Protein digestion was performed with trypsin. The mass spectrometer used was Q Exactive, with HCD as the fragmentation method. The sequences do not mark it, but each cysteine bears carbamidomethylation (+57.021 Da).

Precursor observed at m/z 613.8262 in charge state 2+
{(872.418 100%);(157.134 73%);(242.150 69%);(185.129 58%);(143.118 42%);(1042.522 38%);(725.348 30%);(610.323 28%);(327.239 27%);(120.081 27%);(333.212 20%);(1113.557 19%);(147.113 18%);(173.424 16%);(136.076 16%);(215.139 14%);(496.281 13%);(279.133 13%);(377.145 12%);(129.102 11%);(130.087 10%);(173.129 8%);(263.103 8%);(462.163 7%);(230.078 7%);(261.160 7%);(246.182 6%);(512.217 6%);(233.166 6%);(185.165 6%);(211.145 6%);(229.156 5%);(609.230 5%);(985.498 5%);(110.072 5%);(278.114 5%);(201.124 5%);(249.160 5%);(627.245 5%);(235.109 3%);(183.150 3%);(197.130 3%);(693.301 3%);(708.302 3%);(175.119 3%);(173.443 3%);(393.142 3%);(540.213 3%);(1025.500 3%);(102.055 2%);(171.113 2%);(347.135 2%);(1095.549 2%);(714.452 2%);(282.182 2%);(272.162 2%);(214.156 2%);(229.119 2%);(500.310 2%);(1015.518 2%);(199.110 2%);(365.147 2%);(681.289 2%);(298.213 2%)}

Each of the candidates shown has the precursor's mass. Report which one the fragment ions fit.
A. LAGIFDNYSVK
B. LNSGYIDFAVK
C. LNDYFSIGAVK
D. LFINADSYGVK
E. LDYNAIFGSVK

(A)

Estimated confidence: 0.99
Peak labels: 147.113 -> y1, 246.182 -> y2, 333.212 -> y3, 496.281 -> y4, 610.323 -> y5, 725.348 -> y6, 872.418 -> y7, 985.498 -> y8, 1042.522 -> y9, 1113.557 -> y10, 185.129 -> b2, 242.150 -> b3, 129.102 -> y1-H2O, 130.087 -> y1-NH3, 229.156 -> y2-NH3, 1025.500 -> y9-NH3, 1095.549 -> y10-H2O, 157.134 -> a2, 214.156 -> a3, 143.118 -> int. GI-CO, 171.113 -> int. GI, 230.078 -> int. DN, 233.166 -> int. IF-CO, 235.109 -> int. FD-CO, 261.160 -> int. IF, 263.103 -> int. FD, 278.114 -> int. NY, 347.135 -> int. NYS-H2O, 365.147 -> int. NYS, 377.145 -> int. FDN, 393.142 -> int. DNY, 540.213 -> int. FDNY, 120.081 -> immonium F, 136.076 -> immonium Y